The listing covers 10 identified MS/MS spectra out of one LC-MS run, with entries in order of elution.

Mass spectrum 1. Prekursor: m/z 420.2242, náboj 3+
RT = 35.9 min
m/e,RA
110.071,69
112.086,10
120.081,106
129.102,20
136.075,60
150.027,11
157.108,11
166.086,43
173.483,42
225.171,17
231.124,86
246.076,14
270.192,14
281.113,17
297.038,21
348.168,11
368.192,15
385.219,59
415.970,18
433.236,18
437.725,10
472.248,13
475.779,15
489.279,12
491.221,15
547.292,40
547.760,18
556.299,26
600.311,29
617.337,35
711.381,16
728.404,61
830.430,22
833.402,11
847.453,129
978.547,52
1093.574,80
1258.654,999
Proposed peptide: RLDSQKHIDF
Estimated confidence: 99%
Annotated peaks: immonium H (110.071); immonium R-NH3 (112.086); immonium F (120.081); y1 (166.086); b2 (270.192); y2 (281.113); b3-NH3 (368.192); b3 (385.219); b7^2+ (433.236); y7^2+ (437.725); b4 (472.248); b9^2+ (547.292); b5 (600.311); b6-NH3 (711.381); b6 (728.404); b7-H2O (847.453); b8 (978.547); b9 (1093.574); precursor (1258.654)

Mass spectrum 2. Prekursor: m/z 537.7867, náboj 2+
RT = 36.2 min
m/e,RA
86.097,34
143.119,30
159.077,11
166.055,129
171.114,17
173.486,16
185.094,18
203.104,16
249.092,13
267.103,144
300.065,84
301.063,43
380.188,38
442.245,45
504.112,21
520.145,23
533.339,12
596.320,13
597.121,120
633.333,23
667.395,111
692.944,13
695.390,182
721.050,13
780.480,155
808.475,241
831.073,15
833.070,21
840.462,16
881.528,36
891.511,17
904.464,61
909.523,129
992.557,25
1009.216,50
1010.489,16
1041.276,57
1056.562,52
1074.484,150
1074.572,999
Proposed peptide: AVDRPGVITM(+15.99)
Estimated confidence: 99%
Annotated peaks: immonium L/I (86.097); a2 (143.119); y1 (166.055); b2 (171.114); y2-CH4SO (203.104); y2-H2O (249.092); y2 (267.103); y3 (380.188); b4 (442.245); b6 (596.320); y6 (633.333); a7 (667.395); b7 (695.390); a8 (780.480); b8 (808.475); y8-CH4SO (840.462); a9 (881.528); b9-H2O (891.511); y8 (904.464); b9 (909.523); precursor (1074.572)

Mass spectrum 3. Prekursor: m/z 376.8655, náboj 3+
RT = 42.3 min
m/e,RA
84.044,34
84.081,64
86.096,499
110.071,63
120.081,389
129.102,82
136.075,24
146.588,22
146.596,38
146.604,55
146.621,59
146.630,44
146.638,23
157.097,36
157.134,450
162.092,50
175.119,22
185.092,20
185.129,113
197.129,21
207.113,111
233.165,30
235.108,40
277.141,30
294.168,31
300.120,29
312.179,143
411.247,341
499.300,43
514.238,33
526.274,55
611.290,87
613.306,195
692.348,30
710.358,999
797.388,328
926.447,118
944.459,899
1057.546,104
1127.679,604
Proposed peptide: ALFSPSDHRV
Estimated confidence: 99%
Annotated peaks: immonium L/I (86.096); immonium H (110.071); immonium F (120.081); int. SP-CO (157.097); a2 (157.134); int. SP (185.092); b2 (185.129); int. FS-CO (207.113); int. FS (235.108); int. HR (294.168); int. PSD (300.120); y3 (411.247); y4 (526.274); y5 (613.306); y6-H2O (692.348); y6 (710.358); y7 (797.388); y8-H2O (926.447); y8 (944.459); y9 (1057.546)

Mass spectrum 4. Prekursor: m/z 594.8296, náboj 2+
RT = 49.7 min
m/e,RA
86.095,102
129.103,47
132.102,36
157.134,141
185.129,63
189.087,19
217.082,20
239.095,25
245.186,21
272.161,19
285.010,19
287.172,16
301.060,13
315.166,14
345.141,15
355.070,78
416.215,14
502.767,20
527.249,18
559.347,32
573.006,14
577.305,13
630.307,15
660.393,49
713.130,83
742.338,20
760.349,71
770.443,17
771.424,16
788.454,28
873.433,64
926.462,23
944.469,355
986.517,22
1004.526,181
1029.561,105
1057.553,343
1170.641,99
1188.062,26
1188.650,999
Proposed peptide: AISEQTGKELL
Estimated confidence: 99%
Annotated peaks: immonium L/I (86.095); y1 (132.102); a2 (157.134); b2 (185.129); int. SE-CO (189.087); int. SE (217.082); y2 (245.186); b3 (272.161); int. TGK (287.172); int. GKE (315.166); int. SEQ (345.141); int. TGKE (416.215); y9^2+ (502.767); y5 (559.347); b6 (630.307); y6 (660.393); y7-H2O (770.443); y7-NH3 (771.424); y7 (788.454); b9-H2O (926.462); b9 (944.469); y9-H2O (986.517); y9 (1004.526); a10 (1029.561); b10 (1057.553); precursor (1188.650)

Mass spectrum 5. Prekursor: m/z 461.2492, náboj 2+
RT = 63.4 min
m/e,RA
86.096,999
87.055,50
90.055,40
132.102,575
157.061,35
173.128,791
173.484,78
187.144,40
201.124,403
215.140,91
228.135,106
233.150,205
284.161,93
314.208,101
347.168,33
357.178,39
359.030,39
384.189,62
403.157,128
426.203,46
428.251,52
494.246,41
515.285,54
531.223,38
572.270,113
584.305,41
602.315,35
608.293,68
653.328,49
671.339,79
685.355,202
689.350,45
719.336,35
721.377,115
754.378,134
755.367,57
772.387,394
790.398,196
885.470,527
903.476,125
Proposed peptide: SLINSSSTL
Estimated confidence: 99%
Annotated peaks: immonium L/I (86.096); immonium N (87.055); y1 (132.102); a2 (173.128); b2 (201.124); y2-H2O (215.140); int. IN (228.135); y2 (233.150); b3 (314.208); b4 (428.251); y5 (494.246); b5 (515.285); b6-H2O (584.305); b6 (602.315); y6 (608.293); b7-H2O (671.339); b7 (689.350); y7 (721.377); b8-H2O (772.387); b8 (790.398)

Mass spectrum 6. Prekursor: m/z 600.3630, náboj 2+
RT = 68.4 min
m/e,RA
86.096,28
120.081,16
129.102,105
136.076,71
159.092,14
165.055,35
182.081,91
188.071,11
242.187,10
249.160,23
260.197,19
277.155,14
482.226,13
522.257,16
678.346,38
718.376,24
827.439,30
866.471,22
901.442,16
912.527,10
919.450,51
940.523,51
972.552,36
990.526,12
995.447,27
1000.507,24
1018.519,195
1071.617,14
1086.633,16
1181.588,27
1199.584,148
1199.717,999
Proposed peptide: KVWQDGILKI
Estimated confidence: 90%
Annotated peaks: immonium L/I (86.096); immonium W (159.092); y2-H2O (242.187); y2 (260.197); b7 (827.439); a8 (912.527); b8 (940.523); y8 (972.552); y9 (1071.617); precursor (1199.717)
Likely interfering peptide: YLGSTPVGSGVY/2 at m/z 600.30, with y1 (182.081); b2 (277.155); y5 (482.226); b5 (522.257); y7 (678.346); b7 (718.376); b10 (919.450); b11 (1018.519)

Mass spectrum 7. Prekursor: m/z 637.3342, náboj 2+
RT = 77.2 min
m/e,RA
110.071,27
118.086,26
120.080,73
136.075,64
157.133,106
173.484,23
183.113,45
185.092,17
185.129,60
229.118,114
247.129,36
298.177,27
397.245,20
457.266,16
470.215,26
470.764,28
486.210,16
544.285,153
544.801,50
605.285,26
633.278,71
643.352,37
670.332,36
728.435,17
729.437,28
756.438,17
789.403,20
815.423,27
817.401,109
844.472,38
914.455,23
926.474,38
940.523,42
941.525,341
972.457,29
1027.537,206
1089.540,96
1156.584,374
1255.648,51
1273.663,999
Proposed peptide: ALYGQHFPIEV
Estimated confidence: 99%
Annotated peaks: immonium H (110.071); y1 (118.086); immonium F (120.080); immonium Y (136.075); a2 (157.133); b2 (185.129); y2-H2O (229.118); y2 (247.129); y4 (457.266); int. GQHF (470.215); int. YGQH (486.210); b6 (670.332); a7 (789.403); b7 (817.401); b8 (914.455); y8 (926.474); b9 (1027.537); y9 (1089.540); b10 (1156.584); precursor (1273.663)

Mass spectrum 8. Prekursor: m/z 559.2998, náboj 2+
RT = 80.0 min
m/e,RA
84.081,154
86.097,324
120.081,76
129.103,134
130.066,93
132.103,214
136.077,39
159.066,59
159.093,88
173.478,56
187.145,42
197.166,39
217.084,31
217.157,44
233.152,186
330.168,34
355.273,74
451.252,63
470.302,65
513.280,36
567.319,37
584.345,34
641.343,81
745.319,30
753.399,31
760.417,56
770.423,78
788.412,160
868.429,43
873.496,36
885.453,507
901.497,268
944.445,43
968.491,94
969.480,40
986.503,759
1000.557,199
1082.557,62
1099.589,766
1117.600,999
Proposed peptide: KLLDNWDTL
Estimated confidence: 99%
Annotated peaks: immonium K-NH3 (84.081); immonium L/I (86.097); y1 (132.103); immonium W (159.093); int. DT (217.084); y2 (233.152); y3-H2O (330.168); b3 (355.273); b4 (470.302); b5-NH3 (567.319); b5 (584.345); y6-H2O (745.319); b6-NH3 (753.399); b6 (770.423); b7-NH3 (868.429); b7 (885.453); b8-H2O (968.491); b8-NH3 (969.480); b8 (986.503); precursor (1117.600)

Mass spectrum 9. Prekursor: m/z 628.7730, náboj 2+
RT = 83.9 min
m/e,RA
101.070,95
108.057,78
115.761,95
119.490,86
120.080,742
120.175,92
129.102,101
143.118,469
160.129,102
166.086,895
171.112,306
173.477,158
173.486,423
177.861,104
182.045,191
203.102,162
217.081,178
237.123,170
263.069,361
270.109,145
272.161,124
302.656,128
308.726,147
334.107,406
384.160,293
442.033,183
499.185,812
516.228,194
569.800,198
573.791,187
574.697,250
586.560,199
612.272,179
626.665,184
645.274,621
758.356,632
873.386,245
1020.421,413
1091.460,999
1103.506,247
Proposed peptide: GLTDEEIDM(+15.99)AF
Estimated confidence: 99%
Annotated peaks: immonium F (120.080); a2 (143.118); y1 (166.086); b2 (171.112); int. TD (217.081); y2 (237.123); int. DM(+15.99) (263.069); b3 (272.161); int. DM(+15.99)A (334.107); y3 (384.160); y4 (499.185); b5 (516.228); y5 (612.272); b6 (645.274); b7 (758.356); b8 (873.386); b9 (1020.421); b10 (1091.460)

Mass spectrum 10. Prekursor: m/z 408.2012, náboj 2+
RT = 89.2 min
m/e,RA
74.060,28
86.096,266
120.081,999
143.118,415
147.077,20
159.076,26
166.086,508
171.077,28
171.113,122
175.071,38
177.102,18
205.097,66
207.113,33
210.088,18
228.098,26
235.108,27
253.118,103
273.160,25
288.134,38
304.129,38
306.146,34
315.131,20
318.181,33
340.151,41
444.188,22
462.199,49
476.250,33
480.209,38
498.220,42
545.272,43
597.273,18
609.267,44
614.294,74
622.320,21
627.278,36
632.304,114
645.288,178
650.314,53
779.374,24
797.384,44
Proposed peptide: GLFGTSSF
Estimated confidence: 99%
Annotated peaks: immonium T (74.060); immonium L/I (86.096); immonium F (120.081); a2 (143.118); int. SS-CO (147.077); int. GT (159.076); y1 (166.086); b2 (171.113); int. SS (175.071); int. FG-CO (177.102); int. FG (205.097); y2-H2O (235.108); y2 (253.118); int. FGT-H2O (288.134); int. FGT (306.146); b3 (318.181); y3 (340.151); b5 (476.250); y5-H2O (480.209); y5 (498.220); b6-H2O (545.272); a7 (622.320); y6-H2O (627.278); b7-H2O (632.304); y6 (645.288); b7 (650.314)

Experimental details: The sample was taken from Homo sapiens. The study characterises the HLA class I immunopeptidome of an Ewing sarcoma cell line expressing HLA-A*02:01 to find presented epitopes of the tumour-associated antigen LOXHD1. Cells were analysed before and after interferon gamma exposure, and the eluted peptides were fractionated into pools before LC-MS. Experimental condition: run type: fraction series; strain: SK-N-MC expressing HLA-A*02:01; material: cells; health: Ewing sarcoma; treatment: untreated; extract: HLA class I peptides (bb7.2 immunoprecipitation); fraction: 8. The peptides were analyzed without enzymatic digestion. MS used: Orbitrap Fusion.